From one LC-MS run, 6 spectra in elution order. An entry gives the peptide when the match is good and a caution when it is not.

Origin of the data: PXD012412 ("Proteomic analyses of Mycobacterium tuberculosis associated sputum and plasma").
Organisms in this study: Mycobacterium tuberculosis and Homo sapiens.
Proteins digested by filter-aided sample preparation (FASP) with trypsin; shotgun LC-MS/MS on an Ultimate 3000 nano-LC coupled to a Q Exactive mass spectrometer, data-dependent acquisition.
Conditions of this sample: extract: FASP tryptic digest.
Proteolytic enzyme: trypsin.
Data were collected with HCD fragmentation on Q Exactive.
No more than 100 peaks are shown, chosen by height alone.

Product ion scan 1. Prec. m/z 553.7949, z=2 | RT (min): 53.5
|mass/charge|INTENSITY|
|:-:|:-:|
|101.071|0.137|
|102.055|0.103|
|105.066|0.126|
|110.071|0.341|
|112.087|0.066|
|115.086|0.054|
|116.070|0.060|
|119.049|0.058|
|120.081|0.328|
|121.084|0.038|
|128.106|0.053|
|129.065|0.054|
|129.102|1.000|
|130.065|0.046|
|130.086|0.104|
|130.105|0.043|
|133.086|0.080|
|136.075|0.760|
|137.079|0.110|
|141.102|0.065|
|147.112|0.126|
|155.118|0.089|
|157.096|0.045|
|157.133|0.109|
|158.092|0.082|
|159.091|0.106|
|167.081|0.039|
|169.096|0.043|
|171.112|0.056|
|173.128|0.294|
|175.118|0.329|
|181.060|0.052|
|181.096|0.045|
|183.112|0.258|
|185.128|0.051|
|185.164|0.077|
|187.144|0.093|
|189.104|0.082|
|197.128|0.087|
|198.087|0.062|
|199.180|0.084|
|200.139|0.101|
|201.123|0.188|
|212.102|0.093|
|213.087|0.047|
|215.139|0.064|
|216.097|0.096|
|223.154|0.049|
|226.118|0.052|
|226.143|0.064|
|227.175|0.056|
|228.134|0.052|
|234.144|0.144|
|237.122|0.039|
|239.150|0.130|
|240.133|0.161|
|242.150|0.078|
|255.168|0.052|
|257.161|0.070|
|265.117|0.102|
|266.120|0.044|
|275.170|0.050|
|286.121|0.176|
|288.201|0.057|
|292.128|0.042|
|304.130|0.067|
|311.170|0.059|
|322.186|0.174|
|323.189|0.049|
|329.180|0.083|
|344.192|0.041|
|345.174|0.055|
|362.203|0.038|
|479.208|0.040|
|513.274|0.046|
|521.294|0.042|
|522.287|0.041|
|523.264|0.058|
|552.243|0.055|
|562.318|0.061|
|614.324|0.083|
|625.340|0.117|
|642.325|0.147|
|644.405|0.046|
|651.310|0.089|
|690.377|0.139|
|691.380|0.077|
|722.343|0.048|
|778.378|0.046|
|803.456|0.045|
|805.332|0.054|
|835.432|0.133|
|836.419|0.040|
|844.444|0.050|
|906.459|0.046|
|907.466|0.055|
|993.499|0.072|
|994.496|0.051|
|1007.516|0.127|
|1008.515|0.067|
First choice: LSCLGASLQKS
Est. probability: 99%
Also possible: n/a
Molecular formula: C46H83N13O16S; Precursor mass error: -4.4 ppm; Cleavages seen: 7 of 10; Peptide ends: one end was not made by the enzyme
Identified fragments: 101.071 immonium Q | 173.128 a2 | 183.112 b2-H2O | 201.123 b2 | 234.144 y2 | 286.121 b3-H2O | 304.130 b3 | 344.192 y3-H2O | 345.174 y3-NH3 | 362.203 y3 | 562.318 y5 | 690.377 y7 | 691.380 y7 M+1 | 803.456 y8 | 906.459 y9 | 993.499 y10 | 994.496 y10 M+1

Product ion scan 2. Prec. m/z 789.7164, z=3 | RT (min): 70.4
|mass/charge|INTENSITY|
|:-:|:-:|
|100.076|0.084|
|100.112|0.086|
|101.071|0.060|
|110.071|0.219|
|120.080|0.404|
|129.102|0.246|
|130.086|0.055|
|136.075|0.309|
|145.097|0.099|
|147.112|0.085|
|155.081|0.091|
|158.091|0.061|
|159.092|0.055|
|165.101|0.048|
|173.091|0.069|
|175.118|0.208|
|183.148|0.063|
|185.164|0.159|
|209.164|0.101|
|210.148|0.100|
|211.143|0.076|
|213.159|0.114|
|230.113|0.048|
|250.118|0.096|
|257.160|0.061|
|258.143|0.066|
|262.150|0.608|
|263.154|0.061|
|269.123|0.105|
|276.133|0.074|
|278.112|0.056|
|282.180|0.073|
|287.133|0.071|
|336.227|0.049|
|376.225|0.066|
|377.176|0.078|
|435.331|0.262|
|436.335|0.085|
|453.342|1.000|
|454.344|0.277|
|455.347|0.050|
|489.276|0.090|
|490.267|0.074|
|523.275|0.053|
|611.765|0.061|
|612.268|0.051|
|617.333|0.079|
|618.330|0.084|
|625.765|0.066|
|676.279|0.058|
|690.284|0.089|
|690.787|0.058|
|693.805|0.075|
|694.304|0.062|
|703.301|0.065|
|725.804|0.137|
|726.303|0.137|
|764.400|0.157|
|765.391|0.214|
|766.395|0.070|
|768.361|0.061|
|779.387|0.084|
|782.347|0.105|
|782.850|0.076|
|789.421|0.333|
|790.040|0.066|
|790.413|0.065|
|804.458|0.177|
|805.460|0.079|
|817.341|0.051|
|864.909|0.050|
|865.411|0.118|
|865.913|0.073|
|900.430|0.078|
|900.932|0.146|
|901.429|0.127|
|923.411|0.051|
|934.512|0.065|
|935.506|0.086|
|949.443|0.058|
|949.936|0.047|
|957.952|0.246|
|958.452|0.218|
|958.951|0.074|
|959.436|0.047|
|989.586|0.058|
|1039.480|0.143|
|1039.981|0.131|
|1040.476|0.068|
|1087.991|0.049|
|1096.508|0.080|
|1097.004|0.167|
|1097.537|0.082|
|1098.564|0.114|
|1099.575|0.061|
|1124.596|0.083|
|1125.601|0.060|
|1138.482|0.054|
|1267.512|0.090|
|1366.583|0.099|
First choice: KGDTFSC[+71.0371]M[+15.9949]VGHEALPLAFTQK
Est. probability: 65%
Also possible: another sequence or form [35%]
Identified fragments: 101.071 immonium Q | 110.071 immonium H | 120.080 immonium F | 129.102 y1-H2O | 130.086 y1-NH3 | 147.112 y1 | 257.160 y2-H2O | 258.143 y2-NH3 | 262.150 y4²⁺ | 282.180 ALP internal | 625.765 b11²⁺ | 690.284 b12²⁺ | 690.787 b12²⁺ M+1 | 725.804 b13²⁺ | 726.303 b13²⁺ M+1 | 782.347 b14²⁺ | 782.850 b14²⁺ M+1 | 804.458 y7 | 805.460 y7 M+1 | 900.932 y16-H2O²⁺ | 901.429 y16-H2O²⁺ M+1

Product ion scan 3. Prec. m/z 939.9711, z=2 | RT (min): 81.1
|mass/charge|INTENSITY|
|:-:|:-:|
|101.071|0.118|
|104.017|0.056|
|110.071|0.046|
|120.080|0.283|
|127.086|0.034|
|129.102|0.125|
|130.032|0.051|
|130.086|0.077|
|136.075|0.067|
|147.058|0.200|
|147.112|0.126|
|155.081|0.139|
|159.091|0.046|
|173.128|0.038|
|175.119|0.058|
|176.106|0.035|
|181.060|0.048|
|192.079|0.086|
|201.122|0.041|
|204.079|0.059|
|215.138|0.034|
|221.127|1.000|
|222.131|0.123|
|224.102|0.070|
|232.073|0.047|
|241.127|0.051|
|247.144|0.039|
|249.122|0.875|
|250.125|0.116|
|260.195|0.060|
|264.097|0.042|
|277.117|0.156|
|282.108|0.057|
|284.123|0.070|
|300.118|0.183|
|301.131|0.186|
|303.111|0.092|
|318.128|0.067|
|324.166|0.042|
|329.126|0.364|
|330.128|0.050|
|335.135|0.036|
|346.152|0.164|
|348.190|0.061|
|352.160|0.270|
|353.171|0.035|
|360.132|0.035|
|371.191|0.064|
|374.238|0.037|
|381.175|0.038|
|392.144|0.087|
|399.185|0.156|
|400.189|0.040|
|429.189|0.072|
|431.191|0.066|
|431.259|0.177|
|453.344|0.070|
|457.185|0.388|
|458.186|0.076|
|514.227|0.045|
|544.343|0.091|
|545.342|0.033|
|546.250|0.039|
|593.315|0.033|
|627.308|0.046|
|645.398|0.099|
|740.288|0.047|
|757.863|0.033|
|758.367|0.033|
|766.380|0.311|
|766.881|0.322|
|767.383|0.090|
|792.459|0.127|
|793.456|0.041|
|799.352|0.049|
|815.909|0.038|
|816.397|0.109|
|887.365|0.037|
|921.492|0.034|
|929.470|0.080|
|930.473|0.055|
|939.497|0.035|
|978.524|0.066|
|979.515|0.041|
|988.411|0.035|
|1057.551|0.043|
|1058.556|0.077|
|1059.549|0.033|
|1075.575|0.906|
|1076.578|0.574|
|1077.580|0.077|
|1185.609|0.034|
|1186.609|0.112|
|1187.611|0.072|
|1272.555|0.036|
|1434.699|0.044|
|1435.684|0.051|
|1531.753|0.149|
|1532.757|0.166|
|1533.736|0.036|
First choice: TFVPGC[+71.0371]QPGEFTLGNIK
Est. probability: 75%
Also possible: another sequence or form [25%]
Identified fragments: 101.071 immonium Q | 120.080 immonium F | 127.086 PG-CO internal | 129.102 y1-H2O | 130.086 y1-NH3 | 147.112 y1 | 155.081 PG internal | 204.079 GC[+71.0371]-CO internal | 215.138 TL internal | 221.127 a2 | 222.131 a2 M+1 | 232.073 GC[+71.0371] internal | 247.144 FV internal | 249.122 b2 | 250.125 b2 M+1 | 260.195 y2 | 277.117 EF internal | 284.123 PGE internal | 303.111 C[+71.0371]Q internal | 329.126 PGC[+71.0371] internal | 330.128 PGC[+71.0371] internal M+1 | 348.190 b3 | 360.132 GC[+71.0371]Q internal | 374.238 y3 | 431.191 PGEF internal | 431.259 y4 | 457.185 PGC[+71.0371]Q internal | 458.186 PGC[+71.0371]Q internal M+1 | 544.343 y5 | 545.342 y5 M+1 | 593.315 y11-H2O²⁺ | 757.863 y14-NH3²⁺ | 758.367 y14-NH3²⁺ M+1 | 766.380 y14²⁺ | 766.881 y14²⁺ M+1 | 767.383 y14²⁺ M+2 | 792.459 y7 | 793.456 y7 M+1 | 815.909 y15²⁺ | 921.492 y8 | 978.524 y9 | 1058.556 y10-NH3 | 1075.575 y10 | 1076.578 y10 M+1 | 1077.580 y10 M+2 | 1186.609 y11-NH3 | 1187.611 y11-NH3 M+1 | 1434.699 y13 | 1531.753 y14 | 1532.757 y14 M+1

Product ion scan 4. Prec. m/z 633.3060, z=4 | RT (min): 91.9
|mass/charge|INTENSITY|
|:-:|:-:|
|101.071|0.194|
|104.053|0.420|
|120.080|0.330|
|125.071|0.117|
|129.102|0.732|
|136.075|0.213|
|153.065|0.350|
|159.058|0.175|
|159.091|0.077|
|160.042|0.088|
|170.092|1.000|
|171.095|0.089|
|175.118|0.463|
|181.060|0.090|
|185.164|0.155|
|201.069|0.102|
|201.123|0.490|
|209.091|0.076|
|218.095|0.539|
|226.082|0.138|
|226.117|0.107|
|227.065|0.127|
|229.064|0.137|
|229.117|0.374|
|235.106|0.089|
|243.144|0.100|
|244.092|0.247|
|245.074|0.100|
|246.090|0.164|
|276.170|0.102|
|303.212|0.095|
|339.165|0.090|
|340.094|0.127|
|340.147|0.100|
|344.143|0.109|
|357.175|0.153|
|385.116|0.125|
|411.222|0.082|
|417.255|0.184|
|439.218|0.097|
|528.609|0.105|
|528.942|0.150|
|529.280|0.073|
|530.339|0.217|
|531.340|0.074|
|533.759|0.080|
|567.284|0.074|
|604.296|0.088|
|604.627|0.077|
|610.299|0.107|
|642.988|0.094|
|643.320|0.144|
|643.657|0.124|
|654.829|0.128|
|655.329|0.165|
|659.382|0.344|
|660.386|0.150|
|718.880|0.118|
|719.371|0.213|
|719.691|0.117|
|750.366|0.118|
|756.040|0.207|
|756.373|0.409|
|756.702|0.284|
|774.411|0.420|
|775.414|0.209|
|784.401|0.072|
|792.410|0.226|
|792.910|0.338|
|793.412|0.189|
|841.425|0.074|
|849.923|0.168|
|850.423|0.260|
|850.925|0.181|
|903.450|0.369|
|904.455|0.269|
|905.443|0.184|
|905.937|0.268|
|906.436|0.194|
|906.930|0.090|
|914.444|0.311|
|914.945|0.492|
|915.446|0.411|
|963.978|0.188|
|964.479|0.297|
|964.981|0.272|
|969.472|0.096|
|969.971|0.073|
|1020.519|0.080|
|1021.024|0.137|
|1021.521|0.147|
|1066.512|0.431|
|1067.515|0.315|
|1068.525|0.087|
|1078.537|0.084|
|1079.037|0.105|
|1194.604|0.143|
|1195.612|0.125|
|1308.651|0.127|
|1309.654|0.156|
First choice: none found

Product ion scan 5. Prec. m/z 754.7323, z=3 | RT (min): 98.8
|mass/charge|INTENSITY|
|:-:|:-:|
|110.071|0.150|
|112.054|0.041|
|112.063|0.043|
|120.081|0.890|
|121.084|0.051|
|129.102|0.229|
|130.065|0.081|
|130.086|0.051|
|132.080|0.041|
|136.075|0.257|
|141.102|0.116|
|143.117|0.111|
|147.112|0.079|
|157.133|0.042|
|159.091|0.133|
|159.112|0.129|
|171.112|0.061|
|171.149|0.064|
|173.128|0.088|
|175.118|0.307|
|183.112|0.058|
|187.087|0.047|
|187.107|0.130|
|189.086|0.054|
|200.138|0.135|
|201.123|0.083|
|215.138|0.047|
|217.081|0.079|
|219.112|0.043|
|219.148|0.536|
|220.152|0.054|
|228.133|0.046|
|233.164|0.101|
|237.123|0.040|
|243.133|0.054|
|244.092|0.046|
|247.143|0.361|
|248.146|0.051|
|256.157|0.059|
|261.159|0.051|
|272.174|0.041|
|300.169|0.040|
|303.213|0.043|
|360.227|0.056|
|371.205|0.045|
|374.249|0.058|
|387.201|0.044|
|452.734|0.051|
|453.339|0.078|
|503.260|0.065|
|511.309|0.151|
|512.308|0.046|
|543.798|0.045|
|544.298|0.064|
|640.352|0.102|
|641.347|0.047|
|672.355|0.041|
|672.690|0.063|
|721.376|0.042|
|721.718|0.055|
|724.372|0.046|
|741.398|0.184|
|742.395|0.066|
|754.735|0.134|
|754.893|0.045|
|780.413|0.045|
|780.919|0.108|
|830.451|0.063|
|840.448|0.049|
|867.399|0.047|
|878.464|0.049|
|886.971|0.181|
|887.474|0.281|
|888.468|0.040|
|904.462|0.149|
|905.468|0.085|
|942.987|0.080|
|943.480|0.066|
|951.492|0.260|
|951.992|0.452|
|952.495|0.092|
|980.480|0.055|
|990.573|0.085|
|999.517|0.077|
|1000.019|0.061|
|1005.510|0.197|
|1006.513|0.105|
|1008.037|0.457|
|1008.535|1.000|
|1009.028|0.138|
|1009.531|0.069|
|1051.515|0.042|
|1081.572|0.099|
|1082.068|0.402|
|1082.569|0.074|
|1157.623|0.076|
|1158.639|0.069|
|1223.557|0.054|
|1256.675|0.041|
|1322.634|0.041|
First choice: VFLENVIRDAVTYTEHAKR with an M+1 precursor
Est. probability: 60%
Also possible: VFLEN[+0.9840]VIRDAVTYTEHAKR [15%]; another sequence or form [25%]
Identified fragments for the leading candidate: 110.071 immonium H | 120.081 immonium F | 121.084 immonium F M+1 | 136.075 immonium Y | 143.117 AV-CO internal | 171.112 AV internal | 173.128 VT-CO internal | 175.118 y1 | 183.112 VT-H2O internal | 200.138 AK internal | 201.123 VT internal | 215.138 LE-CO internal | 219.148 a2 | 220.152 a2 M+1 | 233.164 FL-CO internal | 243.133 LE internal | 244.092 EN internal | 247.143 b2 | 248.146 b2 M+1 | 256.157 y4²⁺ | 261.159 FL internal | 303.213 y2 | 360.227 b3 | 371.205 y6²⁺ | 374.249 y3 | 452.734 y7²⁺ | 503.260 y8²⁺ | 511.309 y4 | 512.308 y4 M+1 | 543.798 b9²⁺ | 544.298 b9²⁺ M+1 | 640.352 y5 | 672.355 y17³⁺ | 672.690 y17³⁺ M+1 | 721.376 y18³⁺ | 724.372 y6-NH3 | 741.398 y6 | 742.395 y6 M+1 | 780.413 y13²⁺ | 780.919 y13²⁺ M+1 | 878.464 y15-NH3²⁺ | 886.971 y15²⁺ | 887.474 y15²⁺ M+1 | 904.462 y7 | 905.468 y7 M+1 | 942.987 y16-NH3²⁺ | 951.492 y16²⁺ | 951.992 y16²⁺ M+1 | 952.495 y16²⁺ M+2 | 999.517 y17-NH3²⁺ | 1000.019 y17-NH3²⁺ M+1 | 1005.510 y8 | 1006.513 y8 M+1 | 1008.037 y17²⁺ | 1008.535 y17²⁺ M+1 | 1009.028 y17²⁺ M+2 | 1009.531 y17²⁺ M+3 | 1081.572 y18²⁺ | 1082.068 y18²⁺ M+1 | 1082.569 y18²⁺ M+2 | 1157.623 b10

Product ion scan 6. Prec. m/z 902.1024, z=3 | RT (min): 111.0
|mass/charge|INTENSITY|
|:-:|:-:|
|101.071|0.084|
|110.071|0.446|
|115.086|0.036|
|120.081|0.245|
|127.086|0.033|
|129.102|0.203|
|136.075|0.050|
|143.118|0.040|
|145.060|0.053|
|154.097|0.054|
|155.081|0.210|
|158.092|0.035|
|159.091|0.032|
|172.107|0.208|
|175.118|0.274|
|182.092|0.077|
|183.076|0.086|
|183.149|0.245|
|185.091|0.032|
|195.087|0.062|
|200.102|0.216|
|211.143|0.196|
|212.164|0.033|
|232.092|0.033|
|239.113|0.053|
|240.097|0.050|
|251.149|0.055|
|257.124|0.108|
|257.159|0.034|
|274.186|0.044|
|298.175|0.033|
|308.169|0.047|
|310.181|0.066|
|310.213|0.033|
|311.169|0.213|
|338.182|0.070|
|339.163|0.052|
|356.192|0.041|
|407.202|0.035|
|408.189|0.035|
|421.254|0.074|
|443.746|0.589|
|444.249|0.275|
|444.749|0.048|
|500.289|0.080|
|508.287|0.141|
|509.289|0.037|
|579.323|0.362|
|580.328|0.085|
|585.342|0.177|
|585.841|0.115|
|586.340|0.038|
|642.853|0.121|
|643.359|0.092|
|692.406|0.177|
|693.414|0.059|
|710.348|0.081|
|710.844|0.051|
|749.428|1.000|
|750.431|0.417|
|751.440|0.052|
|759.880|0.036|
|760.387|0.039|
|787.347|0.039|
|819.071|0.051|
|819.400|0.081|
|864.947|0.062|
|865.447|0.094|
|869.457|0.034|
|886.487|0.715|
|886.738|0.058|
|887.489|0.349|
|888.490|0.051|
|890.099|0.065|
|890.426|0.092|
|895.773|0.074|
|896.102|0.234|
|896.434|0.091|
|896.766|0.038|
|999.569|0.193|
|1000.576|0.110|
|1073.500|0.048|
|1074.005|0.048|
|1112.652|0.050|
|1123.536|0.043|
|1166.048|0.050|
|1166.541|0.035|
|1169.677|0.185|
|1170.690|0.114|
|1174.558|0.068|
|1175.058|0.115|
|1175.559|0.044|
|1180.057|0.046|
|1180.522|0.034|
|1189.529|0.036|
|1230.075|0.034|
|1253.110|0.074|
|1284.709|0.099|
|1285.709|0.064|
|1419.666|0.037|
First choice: QAGVCFGDSGSPLVCNGLIHGIASFVR
Est. probability: 90%
Also possible: n/a
Molecular formula: C118H186N34O35S2; Precursor mass error: -15.1 ppm; Cleavages seen: 14 of 26
Identified fragments: 101.071 a1 | 110.071 immonium H | 120.081 immonium F | 145.060 SG internal | 158.092 y1-NH3 | 172.107 a2 | 175.118 y1 | 182.092 b2-H2O | 183.076 b2-NH3 | 183.149 PL-CO internal | 185.091 SP internal | 195.087 HG internal | 200.102 b2 | 211.143 PL internal | 232.092 SGS internal | 239.113 b3-H2O | 240.097 b3-NH3 | 251.149 IH internal | 257.124 b3 | 257.159 y2-NH3 | 274.186 y2 | 298.175 SPL internal | 308.169 IHG internal | 310.213 PLV internal | 338.182 b4-H2O | 339.163 b4-NH3 | 356.192 b4 | 421.254 y3 | 443.746 y8²⁺ | 444.249 y8²⁺ M+1 | 444.749 y8²⁺ M+2 | 500.289 y9²⁺ | 508.287 y4 | 509.289 y4 M+1 | 579.323 y5 | 580.328 y5 M+1 | 585.342 y11²⁺ | 585.841 y11²⁺ M+1 | 586.340 y11²⁺ M+2 | 692.406 y6 | 693.414 y6 M+1 | 749.428 y7 | 750.431 y7 M+1 | 751.440 y7 M+2 | 869.457 y8-NH3 | 886.487 y8 | 887.489 y8 M+1 | 888.490 y8 M+2 | 896.102 parent-H2O³⁺ | 896.434 parent-H2O³⁺ M+1 | 896.766 parent-H2O³⁺ M+2 | 999.569 y9 | 1000.576 y9 M+1 | 1112.652 y10 | 1169.677 y11 | 1170.690 y11 M+1 | 1253.110 y25²⁺